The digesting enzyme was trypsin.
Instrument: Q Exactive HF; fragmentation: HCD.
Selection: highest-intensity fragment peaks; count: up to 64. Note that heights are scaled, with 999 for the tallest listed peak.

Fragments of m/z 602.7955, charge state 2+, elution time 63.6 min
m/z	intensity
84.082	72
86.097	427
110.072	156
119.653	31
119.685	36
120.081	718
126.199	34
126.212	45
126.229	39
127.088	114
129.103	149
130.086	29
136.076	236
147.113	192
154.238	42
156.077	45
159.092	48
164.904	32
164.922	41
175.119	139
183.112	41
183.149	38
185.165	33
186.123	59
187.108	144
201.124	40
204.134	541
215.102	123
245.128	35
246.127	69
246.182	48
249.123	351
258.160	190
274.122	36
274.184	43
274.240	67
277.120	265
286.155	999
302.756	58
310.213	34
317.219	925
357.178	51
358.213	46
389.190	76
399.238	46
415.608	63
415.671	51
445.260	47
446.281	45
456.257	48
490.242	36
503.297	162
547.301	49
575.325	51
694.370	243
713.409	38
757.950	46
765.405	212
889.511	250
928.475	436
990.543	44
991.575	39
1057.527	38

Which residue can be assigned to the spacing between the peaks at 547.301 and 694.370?
Observed difference: 147.069. Matching residue: phenylalanine (F). Residue mass: 147.068.

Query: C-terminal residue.
R (arginine).

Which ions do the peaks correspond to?
- 86.097: immonium L/I
- 120.081: immonium F
- 136.076: immonium Y
- 175.119: y1
- 249.123: a2
- 274.184: y2
- 277.120: b2
- 547.301: y4
- 694.370: y5
- 765.405: y6
- 928.475: y7
- 1057.527: y8

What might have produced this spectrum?
FEYAFC(cam)LVR - 99%

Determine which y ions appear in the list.
y1, y2, y4, y5, y6, y7 and y8.

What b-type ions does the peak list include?
b2.